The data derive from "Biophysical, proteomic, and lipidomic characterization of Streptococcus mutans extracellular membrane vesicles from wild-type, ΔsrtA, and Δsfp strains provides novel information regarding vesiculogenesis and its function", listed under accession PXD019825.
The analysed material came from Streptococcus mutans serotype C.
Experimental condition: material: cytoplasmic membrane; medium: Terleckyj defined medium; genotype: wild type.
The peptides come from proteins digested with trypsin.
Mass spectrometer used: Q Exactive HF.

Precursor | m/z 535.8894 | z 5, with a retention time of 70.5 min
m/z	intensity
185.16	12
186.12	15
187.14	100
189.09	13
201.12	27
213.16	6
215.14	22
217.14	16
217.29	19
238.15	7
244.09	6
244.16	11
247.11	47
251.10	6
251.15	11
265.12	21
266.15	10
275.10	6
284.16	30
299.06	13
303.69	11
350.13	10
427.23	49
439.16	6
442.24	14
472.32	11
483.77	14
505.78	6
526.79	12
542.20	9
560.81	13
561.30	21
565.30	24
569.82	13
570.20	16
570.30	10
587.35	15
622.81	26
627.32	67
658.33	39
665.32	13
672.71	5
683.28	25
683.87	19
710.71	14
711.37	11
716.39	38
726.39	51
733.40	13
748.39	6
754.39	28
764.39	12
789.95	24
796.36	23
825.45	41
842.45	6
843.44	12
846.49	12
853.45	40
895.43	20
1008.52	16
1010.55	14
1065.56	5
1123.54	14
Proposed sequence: ISTIMDADHILVLDQGKVVGQGTHK
Reliability: 0.99
Theoretical neutral mass: 2674.4112 Da
Error: -0.2 ppm
Matched intensity: 34%
Cleavages seen: 14 of 24
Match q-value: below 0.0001
Source protein: ABC transporter ATP-binding protein (IGS65_003585, A0AAX1K4C0)
Location: 550-574
Precursor neutral mass: 2674.411 Da
Order not shown by the fragments: I1-S2, T3-I4, D6-H9, L13-D14, G16-K17, G22-K25
Ions assigned: b2 (201.12) | b3-H2O (284.16) | internal DADH (439.16) | y4 (442.24) | y10 2+ (505.78) | y11-H2O 2+ (560.81) | y11-NH3 2+ (561.30) | y11 2+ (569.82) | y5 (570.30) | y6 (627.32) | y13 2+ (683.87) | y20 3+ (710.71) | y7 (726.39) | y14 2+ (733.40) | y21 3+ (754.39) | y15 2+ (789.95) | y8 (825.45) | y16 2+ (846.49) | y10 (1010.55) | y20 2+ (1065.56)
Another precursor seems to contribute: EYADYLHEDLAIR (3+, m/z 536.60): y4 (472.32) | y5 (587.35) | y6 (716.39) | y7 (853.45)